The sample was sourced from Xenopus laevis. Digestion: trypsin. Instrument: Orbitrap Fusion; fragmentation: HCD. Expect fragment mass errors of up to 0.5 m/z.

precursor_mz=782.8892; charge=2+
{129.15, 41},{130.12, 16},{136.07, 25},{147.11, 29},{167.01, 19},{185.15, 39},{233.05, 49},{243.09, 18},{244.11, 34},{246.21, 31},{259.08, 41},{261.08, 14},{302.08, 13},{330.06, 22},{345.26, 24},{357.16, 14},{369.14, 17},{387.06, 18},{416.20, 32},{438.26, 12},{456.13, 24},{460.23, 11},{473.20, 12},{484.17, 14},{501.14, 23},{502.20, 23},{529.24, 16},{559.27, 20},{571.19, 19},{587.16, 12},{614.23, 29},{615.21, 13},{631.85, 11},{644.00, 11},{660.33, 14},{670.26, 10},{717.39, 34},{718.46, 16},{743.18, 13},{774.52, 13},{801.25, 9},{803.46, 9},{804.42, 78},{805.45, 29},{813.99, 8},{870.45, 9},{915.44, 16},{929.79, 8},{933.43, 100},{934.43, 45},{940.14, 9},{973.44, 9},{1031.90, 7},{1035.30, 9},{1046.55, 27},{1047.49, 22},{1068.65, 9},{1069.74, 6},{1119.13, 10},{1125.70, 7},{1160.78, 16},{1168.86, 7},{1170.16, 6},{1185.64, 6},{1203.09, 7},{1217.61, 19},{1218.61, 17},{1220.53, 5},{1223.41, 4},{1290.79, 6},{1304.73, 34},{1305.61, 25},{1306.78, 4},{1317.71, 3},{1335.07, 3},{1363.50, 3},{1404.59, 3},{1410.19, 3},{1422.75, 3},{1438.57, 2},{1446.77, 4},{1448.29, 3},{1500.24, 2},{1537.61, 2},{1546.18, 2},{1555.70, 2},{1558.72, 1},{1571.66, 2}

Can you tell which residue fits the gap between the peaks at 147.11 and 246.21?
It works out to 99.10, which fits valine (V) (residue mass 99.07).

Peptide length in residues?
15 amino acid residues.

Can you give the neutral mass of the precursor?
First m/z − 1.00728, then × 2: 1563.764 Da.

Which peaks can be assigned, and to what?
147.11 (y1+); 246.21 (y2+); 345.26 (y3+); 416.20 (y4+); 529.24 (y5+); 660.33 (y6+); 717.39 (y7+); 804.42 (y8+); 933.43 (y9+); 1046.55 (y10+); 1217.61 (y12+); 1304.73 (y13+); 261.08 (b2+); 1220.53 (b12+); 129.15 (y1-H2O+); 915.44 (y9-H2O+); 644.00 (y13-H2O++); 243.09 (b2-H2O+); 330.06 (b3-H2O+); 387.06 (b4-H2O+); 501.14 (b5-H2O+); 502.20 (b5-NH3+); 614.23 (b6-H2O+); 743.18 (b7-H2O+); 233.05 (a2+); 805.45 (y8+ isotope); 934.43 (y9+ isotope); 1047.49 (y10+ isotope); 1218.61 (y12+ isotope); 1305.61 (y13+ isotope)

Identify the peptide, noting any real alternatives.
{"EMSGNLESGMLAVVK": "99%"}

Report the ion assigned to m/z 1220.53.
m/z 1220.53 is labelled b12+, which refers to the first 12 residues (EMSGNLESGMLA), charge 1+.

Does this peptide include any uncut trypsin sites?
No site was missed.

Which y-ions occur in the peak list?
y1, y2, y3, y4, y5, y6, y7, y8, y9, y10, y12 and y13.